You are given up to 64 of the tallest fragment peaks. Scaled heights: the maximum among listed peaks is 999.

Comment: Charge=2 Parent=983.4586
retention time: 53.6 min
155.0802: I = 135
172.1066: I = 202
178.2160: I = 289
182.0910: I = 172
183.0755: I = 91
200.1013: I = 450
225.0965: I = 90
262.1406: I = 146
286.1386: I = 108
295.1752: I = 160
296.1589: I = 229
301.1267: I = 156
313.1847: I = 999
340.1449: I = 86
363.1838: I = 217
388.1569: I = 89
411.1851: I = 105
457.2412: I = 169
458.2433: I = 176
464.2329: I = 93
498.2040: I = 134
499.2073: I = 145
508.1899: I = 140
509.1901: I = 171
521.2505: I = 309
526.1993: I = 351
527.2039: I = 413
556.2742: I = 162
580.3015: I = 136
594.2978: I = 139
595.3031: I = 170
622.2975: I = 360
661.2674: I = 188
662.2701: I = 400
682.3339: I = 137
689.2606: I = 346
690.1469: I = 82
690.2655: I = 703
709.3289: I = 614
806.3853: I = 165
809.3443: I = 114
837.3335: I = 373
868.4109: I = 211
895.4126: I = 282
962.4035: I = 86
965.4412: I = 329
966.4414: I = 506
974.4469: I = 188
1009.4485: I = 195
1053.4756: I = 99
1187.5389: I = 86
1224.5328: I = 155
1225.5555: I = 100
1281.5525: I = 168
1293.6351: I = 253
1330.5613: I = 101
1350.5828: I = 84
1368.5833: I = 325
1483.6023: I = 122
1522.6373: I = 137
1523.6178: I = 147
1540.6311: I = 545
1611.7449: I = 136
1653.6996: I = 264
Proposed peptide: QALLGDSGSQNWSTGTTDK
Est. probability: 99%
Mods: none; Molecular formula: C81H128N24O33; Monoisotopic mass: 1964.9076 Da; Explained intensity: 50%; Bond coverage: 15 of 18; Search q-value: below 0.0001; Precursor neutral mass: 1964.903 Da
Peak assignments:
a2	172.1066
b2-H2O	182.0910
b2-NH3	183.0755
b2	200.1013
y2	262.1406
internal-LGD	286.1386
b3-H2O	295.1752
b3-NH3	296.1589
internal-NW	301.1267
b3	313.1847
y3	363.1838
internal-NWS	388.1569
y4	464.2329
y5	521.2505
b6-H2O	580.3015
y6	622.2975
y7	709.3289
y8	895.4126
precursor-H2O++	974.4469
y9	1009.4485
b11-H2O	1053.4756
y11	1224.5328
y12	1281.5525
y13-H2O	1350.5828
y13	1368.5833
y14	1483.6023
y15-H2O	1522.6373
y15-NH3	1523.6178
y15	1540.6311
y16	1653.6996

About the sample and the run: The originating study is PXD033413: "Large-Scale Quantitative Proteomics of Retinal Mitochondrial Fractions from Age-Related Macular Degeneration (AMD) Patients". Sample from Homo sapiens. Sample details: material: retinal pigment epithelium, organelle-enriched fraction; clinical group: early AMD (Minnesota Grading System stage 2). The peptides come from proteins digested with trypsin. Instrument | Orbitrap Fusion Lumos.